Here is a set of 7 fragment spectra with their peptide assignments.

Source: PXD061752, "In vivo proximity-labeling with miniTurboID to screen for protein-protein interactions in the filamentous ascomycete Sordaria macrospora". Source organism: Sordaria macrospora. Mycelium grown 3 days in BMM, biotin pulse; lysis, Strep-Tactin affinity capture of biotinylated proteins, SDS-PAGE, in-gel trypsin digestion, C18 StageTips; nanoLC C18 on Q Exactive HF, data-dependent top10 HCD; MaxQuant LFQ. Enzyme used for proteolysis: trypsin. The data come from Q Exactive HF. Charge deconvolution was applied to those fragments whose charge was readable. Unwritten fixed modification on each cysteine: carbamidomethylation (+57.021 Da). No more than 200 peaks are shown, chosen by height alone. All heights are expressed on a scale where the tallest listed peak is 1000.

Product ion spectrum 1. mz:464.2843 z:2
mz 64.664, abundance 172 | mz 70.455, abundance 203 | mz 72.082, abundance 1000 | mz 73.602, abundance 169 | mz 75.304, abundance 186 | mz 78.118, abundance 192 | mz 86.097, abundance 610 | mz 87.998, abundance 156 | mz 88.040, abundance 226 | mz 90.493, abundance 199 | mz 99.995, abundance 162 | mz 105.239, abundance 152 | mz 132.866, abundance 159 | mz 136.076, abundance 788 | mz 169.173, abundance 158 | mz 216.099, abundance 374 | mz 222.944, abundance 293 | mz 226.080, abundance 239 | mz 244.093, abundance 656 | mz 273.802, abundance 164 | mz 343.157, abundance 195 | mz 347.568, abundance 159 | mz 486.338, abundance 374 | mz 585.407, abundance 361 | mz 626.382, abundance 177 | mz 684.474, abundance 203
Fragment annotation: 486.338 y4; 585.407 y5; 684.474 y6; 244.093 b2; 343.157 b3; 226.080 b2-H2O; 216.099 a2; 72.082 Imm-V; 86.097 Imm-L/I
Best match: NEVVVVLR
How sure: good
Monoisotopic mass: 926.5549 Da
Precursor error: -0.9 ppm
Explained intensity: 52%
Bonds covered: 3 of 7
Order taken from the database: N1-E2, V5-R8

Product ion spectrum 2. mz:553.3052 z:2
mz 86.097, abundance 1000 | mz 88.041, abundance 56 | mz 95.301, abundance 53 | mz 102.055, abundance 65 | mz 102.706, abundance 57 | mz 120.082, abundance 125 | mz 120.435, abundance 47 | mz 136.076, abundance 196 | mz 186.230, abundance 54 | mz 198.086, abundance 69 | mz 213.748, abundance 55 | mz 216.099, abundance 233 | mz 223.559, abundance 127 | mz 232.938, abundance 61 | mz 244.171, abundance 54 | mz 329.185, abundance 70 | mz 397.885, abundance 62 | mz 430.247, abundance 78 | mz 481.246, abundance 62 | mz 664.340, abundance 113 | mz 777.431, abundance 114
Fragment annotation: 430.247 y4; 664.340 y6; 777.431 y7; 216.099 b2; 329.185 b3; 198.086 b2-H2O; 86.097 Imm-L/I; 120.082 Imm-F
Best match: NTIIFSPTGR
How sure: good
Monoisotopic mass: 1104.5928 Da
Precursor error: +2.8 ppm
Explained intensity: 66%
Bonds covered: 4 of 9
Order taken from the database: N1-T2, F5-S6, P7-R10

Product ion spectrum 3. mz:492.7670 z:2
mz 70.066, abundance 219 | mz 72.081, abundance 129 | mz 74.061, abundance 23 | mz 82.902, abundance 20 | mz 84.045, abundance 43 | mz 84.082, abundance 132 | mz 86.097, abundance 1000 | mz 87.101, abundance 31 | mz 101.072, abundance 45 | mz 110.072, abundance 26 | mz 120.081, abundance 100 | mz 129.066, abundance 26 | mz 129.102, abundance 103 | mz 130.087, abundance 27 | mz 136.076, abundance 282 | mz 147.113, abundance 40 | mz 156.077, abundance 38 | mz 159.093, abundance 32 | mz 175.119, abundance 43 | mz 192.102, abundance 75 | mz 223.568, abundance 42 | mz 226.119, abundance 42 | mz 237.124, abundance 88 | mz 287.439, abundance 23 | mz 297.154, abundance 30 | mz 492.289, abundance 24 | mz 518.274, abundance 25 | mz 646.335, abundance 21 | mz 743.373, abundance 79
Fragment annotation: 147.113 y1; 518.274 y4; 646.335 y5; 129.066 b2; 129.102 y1-H2O; 130.087 y1-NH3; 101.072 a2; 226.119 int(PQ); 297.154 int(PQA); 70.066 Imm-P; 84.045 Imm-Q-NH3; 84.082 Imm-K-NH3; 86.097 Imm-L/I; 159.093 Imm-W; 87.101 Imm-L/I isotope
Best match: GALPQAWNK
How sure: firm
Monoisotopic mass: 983.5189 Da
Precursor error: +0.6 ppm
Explained intensity: 65%
Bonds covered: 4 of 8
Order taken from the database: G1-A2, L3-P4, A6-N8

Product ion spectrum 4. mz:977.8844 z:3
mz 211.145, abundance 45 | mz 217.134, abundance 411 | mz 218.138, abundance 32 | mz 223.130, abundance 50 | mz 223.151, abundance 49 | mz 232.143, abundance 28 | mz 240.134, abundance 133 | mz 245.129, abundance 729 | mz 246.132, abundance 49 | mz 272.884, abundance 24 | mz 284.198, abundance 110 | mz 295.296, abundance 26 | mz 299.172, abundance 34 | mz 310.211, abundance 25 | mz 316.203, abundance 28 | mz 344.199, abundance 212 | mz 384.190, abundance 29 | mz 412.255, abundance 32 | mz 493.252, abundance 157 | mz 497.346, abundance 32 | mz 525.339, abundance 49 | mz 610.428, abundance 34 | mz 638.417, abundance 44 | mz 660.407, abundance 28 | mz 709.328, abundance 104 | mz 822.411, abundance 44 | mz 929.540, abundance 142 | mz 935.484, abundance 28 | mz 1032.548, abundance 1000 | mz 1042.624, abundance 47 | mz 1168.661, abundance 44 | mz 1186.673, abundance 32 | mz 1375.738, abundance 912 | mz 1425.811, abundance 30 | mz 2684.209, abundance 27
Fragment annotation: 232.143 y2; 493.252 y4; 709.328 y6; 822.411 y7; 935.484 y8; 1032.548 y9; 1375.738 y12; 284.198 b3; 525.339 b6; 638.417 b7; 929.540 b9; 1042.624 b10; 1186.673 b12; 1168.661 b12-H2O; 1425.811 b15-H2O; 497.346 a6; 610.428 a7; 211.145 int(IP); 217.134 int(PF-CO); 245.129 int(PF); 299.172 int(QIG); 310.211 int(VPL); 344.199 int(PFV); 218.138 int(PF-CO) isotope; 246.132 int(PF) isotope
Best match: LGLLGALYQIGSIGSIPFVPLLTDNFGR
How sure: good
Monoisotopic mass: 2930.6270 Da
Precursor error: +1.5 ppm
Explained intensity: 91%
Bonds covered: 13 of 27
Order taken from the database: L1-L3, L4-A6, Y8-Q9, G11-S12, I13-I16, P17-V19, T23-D24, N25-F26, G27-R28

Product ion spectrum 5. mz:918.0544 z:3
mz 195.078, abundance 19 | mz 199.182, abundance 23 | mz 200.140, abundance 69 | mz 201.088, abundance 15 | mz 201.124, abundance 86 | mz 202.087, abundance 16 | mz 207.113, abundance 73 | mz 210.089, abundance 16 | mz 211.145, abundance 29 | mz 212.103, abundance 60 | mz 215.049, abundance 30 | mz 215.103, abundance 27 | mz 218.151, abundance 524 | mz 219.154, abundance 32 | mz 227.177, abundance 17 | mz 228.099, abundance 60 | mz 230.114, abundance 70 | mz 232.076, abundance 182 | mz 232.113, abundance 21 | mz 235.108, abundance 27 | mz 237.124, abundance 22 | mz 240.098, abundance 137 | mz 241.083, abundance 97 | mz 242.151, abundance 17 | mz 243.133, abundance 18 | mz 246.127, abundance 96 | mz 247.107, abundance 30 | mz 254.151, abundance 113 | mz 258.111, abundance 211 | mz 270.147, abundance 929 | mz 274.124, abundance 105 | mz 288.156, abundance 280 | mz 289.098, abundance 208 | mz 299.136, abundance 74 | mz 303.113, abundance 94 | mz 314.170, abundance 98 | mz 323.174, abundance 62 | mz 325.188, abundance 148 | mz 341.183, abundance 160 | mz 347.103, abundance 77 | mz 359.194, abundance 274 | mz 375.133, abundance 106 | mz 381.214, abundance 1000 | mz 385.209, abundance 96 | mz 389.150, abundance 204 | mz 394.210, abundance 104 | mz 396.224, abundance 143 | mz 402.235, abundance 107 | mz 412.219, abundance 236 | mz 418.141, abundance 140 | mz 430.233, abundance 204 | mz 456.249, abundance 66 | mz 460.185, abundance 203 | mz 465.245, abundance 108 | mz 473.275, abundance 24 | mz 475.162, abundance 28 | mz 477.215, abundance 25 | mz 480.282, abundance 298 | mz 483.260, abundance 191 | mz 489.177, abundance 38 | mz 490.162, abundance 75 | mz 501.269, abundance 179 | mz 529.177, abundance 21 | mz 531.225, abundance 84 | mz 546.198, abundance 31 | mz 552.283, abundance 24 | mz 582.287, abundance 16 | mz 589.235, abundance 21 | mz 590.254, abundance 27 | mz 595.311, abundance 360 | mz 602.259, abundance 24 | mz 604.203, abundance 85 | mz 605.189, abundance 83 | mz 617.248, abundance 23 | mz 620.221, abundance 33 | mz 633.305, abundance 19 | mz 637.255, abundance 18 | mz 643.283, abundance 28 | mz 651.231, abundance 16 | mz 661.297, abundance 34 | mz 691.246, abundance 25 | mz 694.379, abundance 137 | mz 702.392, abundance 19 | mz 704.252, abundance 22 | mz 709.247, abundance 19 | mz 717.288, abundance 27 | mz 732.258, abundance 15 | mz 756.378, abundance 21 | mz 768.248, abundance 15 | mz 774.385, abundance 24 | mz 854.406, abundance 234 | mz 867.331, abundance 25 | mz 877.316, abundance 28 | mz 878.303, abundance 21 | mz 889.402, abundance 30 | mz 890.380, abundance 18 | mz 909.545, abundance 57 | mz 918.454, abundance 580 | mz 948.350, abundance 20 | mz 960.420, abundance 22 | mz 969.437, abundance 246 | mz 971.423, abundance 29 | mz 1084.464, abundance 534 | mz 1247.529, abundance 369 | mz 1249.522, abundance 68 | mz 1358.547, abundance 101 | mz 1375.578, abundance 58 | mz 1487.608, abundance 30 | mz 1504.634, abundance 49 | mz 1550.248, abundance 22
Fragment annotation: 218.151 y2; 381.214 y3; 480.282 y4; 595.311 y5; 694.379 y6; 854.406 y7; 969.437 y8; 1084.464 y9; 1247.529 y10; 1375.578 y11; 1504.634 y12; 288.156 b3; 359.194 b4; 430.233 b5; 501.269 b6; 661.297 b7; 774.385 b8; 200.140 y2-H2O; 201.124 y2-NH3; 270.147 b3-H2O; 341.183 b4-H2O; 412.219 b5-H2O; 483.260 b6-H2O; 643.283 b7-H2O; 756.378 b8-H2O; 402.235 a5; 473.275 a6; 633.305 a7; 207.113 int(YA-CO); 215.103 int(VD); 230.114 int(QE-CO); 232.076 int(AC); 235.108 int(YA); 240.098 int(QE-H2O); 246.127 int(CL-CO); 258.111 int(QE); 274.124 int(CL); 289.098 int(CQ); 303.113 int(AAC); 314.170 int(VDV); 347.103 int(DAC); 375.133 int(DCV); 389.150 int(CLD); 418.141 int(CQE); 460.185 int(ACLD); 475.162 int(DACQ); 489.177 int(ACQE); 490.162 int(DDCV); 546.198 int(CQEQ); 219.154 y2 isotope
Best match: SSLAAACLDACQEQYDDCVDVYAK
How sure: firm
Monoisotopic mass: 2751.1462 Da
Precursor error: -1.8 ppm
Explained intensity: 74%
Bonds covered: 17 of 23
Order taken from the database: S1-L3, D9-Q12, A23-K24

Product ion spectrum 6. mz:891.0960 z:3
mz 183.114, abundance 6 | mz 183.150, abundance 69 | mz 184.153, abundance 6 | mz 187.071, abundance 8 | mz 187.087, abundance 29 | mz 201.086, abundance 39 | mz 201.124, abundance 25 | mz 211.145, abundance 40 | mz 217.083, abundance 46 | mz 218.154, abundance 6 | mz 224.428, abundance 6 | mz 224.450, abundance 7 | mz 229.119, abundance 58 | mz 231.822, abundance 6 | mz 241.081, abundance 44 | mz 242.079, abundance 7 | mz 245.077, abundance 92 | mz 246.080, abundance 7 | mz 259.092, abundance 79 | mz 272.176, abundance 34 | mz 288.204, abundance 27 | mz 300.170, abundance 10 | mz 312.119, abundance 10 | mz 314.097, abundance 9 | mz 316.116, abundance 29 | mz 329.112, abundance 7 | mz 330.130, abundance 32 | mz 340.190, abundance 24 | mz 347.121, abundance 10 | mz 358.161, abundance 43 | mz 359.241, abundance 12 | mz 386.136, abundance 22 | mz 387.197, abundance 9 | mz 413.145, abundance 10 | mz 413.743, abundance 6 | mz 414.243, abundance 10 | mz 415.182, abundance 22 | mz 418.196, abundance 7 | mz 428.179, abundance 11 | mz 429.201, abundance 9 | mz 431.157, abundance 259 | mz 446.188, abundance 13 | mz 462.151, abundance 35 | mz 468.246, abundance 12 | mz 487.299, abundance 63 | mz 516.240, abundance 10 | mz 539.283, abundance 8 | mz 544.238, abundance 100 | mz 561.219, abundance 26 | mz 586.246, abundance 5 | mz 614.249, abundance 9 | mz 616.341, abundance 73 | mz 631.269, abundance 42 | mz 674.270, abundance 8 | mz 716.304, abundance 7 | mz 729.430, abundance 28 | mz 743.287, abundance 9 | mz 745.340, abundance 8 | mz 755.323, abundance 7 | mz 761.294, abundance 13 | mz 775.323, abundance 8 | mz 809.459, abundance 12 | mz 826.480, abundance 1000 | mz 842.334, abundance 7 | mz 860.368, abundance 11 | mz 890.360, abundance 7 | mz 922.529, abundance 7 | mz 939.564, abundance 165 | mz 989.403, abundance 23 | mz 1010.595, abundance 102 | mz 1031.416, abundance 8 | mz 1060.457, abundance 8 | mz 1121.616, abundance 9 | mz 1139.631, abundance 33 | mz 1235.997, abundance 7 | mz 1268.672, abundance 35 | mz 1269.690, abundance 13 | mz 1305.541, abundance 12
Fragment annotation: 288.204 y2; 359.241 y3; 487.299 y4; 616.341 y5; 729.430 y6; 826.480 y7; 413.743 y7(2+); 939.564 y8; 1010.595 y9; 245.077 b2; 431.157 b3; 544.238 b4; 631.269 b5; 775.323 b7; 809.459 y7-NH3; 922.529 y8-NH3; 413.145 b3-H2O; 217.083 a2; 183.114 int(LS-H2O); 183.150 int(LP-CO); 187.071 int(DA); 201.086 int(AE); 201.124 int(LS); 211.145 int(LP); 229.119 int(EV); 241.081 int(EE-H2O); 259.092 int(EE); 272.176 int(WL-CO); 300.170 int(WL); 316.116 int(DAE); 330.130 int(DVD); 340.190 int(PLE); 347.121 int(SGSD); 358.161 int(EVE); 415.182 int(VDAE); 429.201 int(AEVE); 468.246 int(PLEQ); 539.283 int(PLEQA); 184.153 int(LP-CO) isotope; 246.080 b2 isotope
Best match: DEWLSGSDVDAEVEEALPLEQALR
How sure: firm
Monoisotopic mass: 2670.2661 Da
Precursor error: +0.0 ppm
Explained intensity: 85%
Bonds covered: 13 of 23
Order taken from the database: D1-E2, G6-S7, D8-E15, L23-R24

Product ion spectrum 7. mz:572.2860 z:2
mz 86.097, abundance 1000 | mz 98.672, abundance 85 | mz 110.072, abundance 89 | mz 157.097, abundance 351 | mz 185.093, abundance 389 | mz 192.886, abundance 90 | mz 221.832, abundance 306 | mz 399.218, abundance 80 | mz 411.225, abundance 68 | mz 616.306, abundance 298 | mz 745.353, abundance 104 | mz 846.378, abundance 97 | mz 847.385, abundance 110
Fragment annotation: 616.306 y6; 745.353 y7; 185.093 b2; 399.218 b4; 157.097 a2; 86.097 Imm-L/I
Best match: SPITEGAESPR
How sure: good
Monoisotopic mass: 1142.5568 Da
Precursor error: +0.6 ppm
Explained intensity: 72%
Bonds covered: 3 of 10
Order taken from the database: S1-P2, I3-T4, G6-R11